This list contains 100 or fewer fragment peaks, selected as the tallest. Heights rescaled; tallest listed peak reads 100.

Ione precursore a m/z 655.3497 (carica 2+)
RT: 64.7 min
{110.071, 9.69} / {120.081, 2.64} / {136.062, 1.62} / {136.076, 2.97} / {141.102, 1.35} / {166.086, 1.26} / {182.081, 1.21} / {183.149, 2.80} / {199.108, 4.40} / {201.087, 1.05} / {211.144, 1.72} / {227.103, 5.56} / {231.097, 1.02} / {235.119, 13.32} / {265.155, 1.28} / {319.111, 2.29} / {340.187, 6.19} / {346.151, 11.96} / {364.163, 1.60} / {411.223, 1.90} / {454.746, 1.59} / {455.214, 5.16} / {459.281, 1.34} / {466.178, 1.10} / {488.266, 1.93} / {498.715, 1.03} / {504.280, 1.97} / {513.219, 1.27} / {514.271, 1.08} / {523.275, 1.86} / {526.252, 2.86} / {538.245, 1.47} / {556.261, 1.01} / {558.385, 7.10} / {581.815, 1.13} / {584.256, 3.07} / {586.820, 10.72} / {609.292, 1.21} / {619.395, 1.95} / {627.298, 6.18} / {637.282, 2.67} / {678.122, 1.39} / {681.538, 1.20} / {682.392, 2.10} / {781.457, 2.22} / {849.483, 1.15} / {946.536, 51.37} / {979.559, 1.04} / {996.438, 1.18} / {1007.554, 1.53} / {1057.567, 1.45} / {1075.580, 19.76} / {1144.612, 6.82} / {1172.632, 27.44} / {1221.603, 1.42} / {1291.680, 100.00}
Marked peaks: 166.086 = y1 +F | 265.155 = y2 +V | 619.395 = y5 +RVV | 849.483 = y7 +TE | 946.536 = y8 +P | 1075.580 = y9 +E | 1172.632 = y10 +P | 586.820 = y10++ | 235.119 = b2 +HP | 364.163 = b3 +E | 523.275 = b9++ | 1144.612 = b10 +V | 1057.567 = y9-H2O | 514.271 = b9-H2O++ | 199.108 = internal PT | 227.103 = internal PE | 231.097 = internal TE | 682.392 = internal PTERVV | 110.071 = Imm-H | 120.081 = Imm-F
Putative IDs: {"HPEPTERVVVF": "99%"}
PTMs: none; Molecular formula: C60H92N16O17; Error: +1.7 ppm; Bonds covered: 7 of 10; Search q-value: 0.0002; Protein match: Grainyhead-like protein 1 homolog (GRHL1, Q9NZI5); Position in protein: 176-186; Taxon: Homo sapiens; Residues the ladder does not order: T5-E6, R7-V9

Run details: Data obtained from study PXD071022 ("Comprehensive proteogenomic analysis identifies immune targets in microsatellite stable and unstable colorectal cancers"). The sample material stems from Homo sapiens. No protease step here; the peptides were measured undigested. Measured on Orbitrap Ascend.